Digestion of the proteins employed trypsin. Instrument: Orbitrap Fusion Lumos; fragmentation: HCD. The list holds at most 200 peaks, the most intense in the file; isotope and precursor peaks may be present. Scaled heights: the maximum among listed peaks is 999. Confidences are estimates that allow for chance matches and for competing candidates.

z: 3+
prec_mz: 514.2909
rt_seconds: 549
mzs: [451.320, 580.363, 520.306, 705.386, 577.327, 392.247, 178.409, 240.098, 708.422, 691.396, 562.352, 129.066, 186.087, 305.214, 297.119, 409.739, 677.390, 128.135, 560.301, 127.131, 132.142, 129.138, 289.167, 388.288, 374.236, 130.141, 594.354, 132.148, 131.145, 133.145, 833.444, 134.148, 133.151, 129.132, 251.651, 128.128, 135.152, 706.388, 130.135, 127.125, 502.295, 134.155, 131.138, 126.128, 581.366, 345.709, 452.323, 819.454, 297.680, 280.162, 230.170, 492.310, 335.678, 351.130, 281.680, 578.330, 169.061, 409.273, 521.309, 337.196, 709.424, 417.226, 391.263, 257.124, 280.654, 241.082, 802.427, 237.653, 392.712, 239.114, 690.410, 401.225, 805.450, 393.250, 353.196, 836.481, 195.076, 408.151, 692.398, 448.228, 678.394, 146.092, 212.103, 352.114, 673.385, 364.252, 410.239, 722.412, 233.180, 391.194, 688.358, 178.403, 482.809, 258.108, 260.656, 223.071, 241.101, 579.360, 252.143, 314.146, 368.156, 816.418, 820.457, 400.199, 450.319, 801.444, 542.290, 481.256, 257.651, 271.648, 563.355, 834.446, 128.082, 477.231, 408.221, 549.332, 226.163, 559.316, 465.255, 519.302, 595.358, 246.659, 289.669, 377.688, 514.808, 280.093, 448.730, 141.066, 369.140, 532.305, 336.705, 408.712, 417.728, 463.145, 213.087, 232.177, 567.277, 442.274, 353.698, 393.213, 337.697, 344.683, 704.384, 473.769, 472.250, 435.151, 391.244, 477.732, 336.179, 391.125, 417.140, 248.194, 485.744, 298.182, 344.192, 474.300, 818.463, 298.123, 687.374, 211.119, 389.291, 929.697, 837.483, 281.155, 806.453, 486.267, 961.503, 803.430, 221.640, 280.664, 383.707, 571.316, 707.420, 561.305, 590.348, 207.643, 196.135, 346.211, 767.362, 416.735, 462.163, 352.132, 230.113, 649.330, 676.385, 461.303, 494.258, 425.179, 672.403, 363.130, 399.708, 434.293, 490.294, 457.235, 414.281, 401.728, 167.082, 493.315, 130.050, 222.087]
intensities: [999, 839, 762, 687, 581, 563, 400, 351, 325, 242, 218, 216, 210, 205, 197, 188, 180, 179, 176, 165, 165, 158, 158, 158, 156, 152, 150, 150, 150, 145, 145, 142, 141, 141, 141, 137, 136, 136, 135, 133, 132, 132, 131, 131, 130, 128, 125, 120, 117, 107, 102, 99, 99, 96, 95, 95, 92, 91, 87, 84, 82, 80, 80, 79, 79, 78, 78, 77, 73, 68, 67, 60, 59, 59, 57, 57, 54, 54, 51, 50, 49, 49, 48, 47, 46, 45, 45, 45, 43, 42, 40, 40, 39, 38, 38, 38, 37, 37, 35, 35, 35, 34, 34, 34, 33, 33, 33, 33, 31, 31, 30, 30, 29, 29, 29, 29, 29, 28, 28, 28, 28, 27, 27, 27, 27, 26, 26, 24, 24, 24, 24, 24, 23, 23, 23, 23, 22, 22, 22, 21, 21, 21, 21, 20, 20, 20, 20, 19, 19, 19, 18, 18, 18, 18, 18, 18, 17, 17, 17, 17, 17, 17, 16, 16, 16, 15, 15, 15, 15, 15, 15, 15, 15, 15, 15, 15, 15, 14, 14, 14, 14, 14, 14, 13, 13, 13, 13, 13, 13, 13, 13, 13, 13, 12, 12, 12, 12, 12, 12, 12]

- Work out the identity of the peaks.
  y1 +K[+304.2071] 451.320, y1++ 226.163, y2 +E 580.363, y3 +Q 708.422, y4 +Q 836.481, b1 +[+304.2071]-S 392.247, b2 +Q 520.306, b3 +G 577.327, b4 +Q 705.386, b5 +Q 833.444, b6 +Q 961.503, y1-NH3 434.293, y2-H2O 562.352, y2-H2O++ 281.680, y3-H2O 690.410, y3-NH3 691.396, y3-H2O++ 345.709, y4-H2O 818.463, y4-NH3 819.454, y4-H2O++ 409.739, y5-H2O++ 473.769, b2-H2O 502.295, b3-H2O 559.316, b3-NH3 560.301, b4-H2O 687.374, b4-NH3 688.358, b5-NH3 816.418, a1 364.252, a2 492.310, a3 549.332, a4 677.390, a5 805.450, int(QG) 186.087, int(QE-CO) 230.113, int(QE-H2O) 240.098, int(QQ) 257.124, int(QE) 258.108, int(QGQ) 314.146, intact tag 305.214, reporter 126.128, reporter 127.125, reporter 127.131, reporter 128.128, reporter 128.135, reporter 129.132, reporter 129.138, reporter 130.135, reporter 130.141, reporter 131.138, reporter 131.145, reporter 132.142, reporter 132.148, reporter 133.145, reporter 133.151, reporter 134.148, reporter 134.155, reporter 135.152, int(QE-H2O) isotope 241.101, y3-H2O++ isotope 346.211, b1 isotope 393.250, y4-H2O++ isotope 410.239, y1 isotope 452.323, a2 isotope 493.315, b2 isotope 521.309, b3-NH3 isotope 561.305, y2-H2O isotope 563.355, b3 isotope 578.330, y2 isotope 581.366, a4 isotope 678.394, y3-NH3 isotope 692.398, b4 isotope 706.388, y3 isotope 709.424, a5 isotope 806.453, y4-NH3 isotope 820.457, b5 isotope 834.446, y4 isotope 837.483

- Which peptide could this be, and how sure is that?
  - [+304.2071]-SQGQQQEK[+304.2071], 99%

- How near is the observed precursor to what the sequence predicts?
  Compared with the calculated m/z (514.2907), the error amounts to +0.4 ppm.